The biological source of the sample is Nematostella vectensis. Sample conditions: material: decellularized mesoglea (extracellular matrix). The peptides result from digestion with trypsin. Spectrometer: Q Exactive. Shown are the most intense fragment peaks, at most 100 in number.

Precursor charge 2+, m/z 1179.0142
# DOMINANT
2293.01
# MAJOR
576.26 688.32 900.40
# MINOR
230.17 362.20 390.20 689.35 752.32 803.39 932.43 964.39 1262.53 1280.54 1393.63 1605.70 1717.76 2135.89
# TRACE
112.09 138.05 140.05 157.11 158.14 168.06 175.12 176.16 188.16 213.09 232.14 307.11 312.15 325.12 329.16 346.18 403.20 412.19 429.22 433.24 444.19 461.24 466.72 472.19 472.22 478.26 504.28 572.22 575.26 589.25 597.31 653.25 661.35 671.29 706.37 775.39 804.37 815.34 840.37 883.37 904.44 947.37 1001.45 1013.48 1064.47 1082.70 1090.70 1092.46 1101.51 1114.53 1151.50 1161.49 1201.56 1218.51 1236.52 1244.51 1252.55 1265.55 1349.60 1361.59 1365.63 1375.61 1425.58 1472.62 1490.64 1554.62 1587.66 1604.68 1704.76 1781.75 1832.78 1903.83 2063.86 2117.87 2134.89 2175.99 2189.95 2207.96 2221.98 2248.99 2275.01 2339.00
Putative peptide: [TMT6plex]-C[Carbamidomethyl]ADINEC[Carbamidomethyl]STIPDVC[Carbamidomethyl]M[Oxidation]NGR
Estimated probability: 0.99
Modifications: a TMT 6/10/11-plex tag on the N-terminus, carbamidomethylation on C1, carbamidomethylation on C7, carbamidomethylation on C14 and oxidation on M15
Calculated monoisotopic mass: 2356.0119 Da
Error: +0.8 ppm
Explained intensity: 67%
Cleavages seen: 14 of 17
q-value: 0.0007
Order not shown by the fragments: S8-T9, P11-D12, C14-M15
Annotated peaks: immonium R-NH3 = 112.09 | y1-H2O+ = 157.11 | y1+ = 175.12 | whole tag = 230.17 | y2+ = 232.14 | int(PDV) = 312.15 | y3-NH3+ = 329.16 | y3+ = 346.18 | a1+ = 362.20 | b1+ = 390.20 | y4-CH4SO+ = 429.22 | a2+ = 433.24 | b2+ = 461.24 | int(PDVC[Carbamidomethyl]) = 472.19 | b3+ = 576.26 | y5-CH4SO+ = 589.25 | y5+ = 653.25 | a4+ = 661.35 | y6-CH4SO+ = 688.32 | b4+ = 689.35 | y6+ = 752.32 | a5+ = 775.39 | b5+ = 803.39 | y8-CH4SO+ = 900.40 | a6+ = 904.44 | b6+ = 932.43 | y8-NH3+ = 947.37 | y8+ = 964.39 | y9-CH4SO+ = 1013.48 | a7+ = 1064.47 | b7+ = 1092.46 | y10-CH4SO+ = 1114.53 | b8-H2O+ = 1161.49 | y11-CH4SO+ = 1201.56 | a9+ = 1252.55 | b9-H2O+ = 1262.53 | y11+ = 1265.55 | b9+ = 1280.54 | y12-CH4SO+ = 1361.59 | a10+ = 1365.63 | b10-H2O+ = 1375.61 | b10+ = 1393.63 | y12+ = 1425.58 | y13-CH4SO+ = 1490.64 | y13+ = 1554.62 | y14-CH4SO+ = 1604.68 | b12+ = 1605.70 | b13+ = 1704.76 | y15-CH4SO+ = 1717.76 | y15+ = 1781.75 | y16-CH4SO+ = 1832.78 | y17-CH4SO+ = 1903.83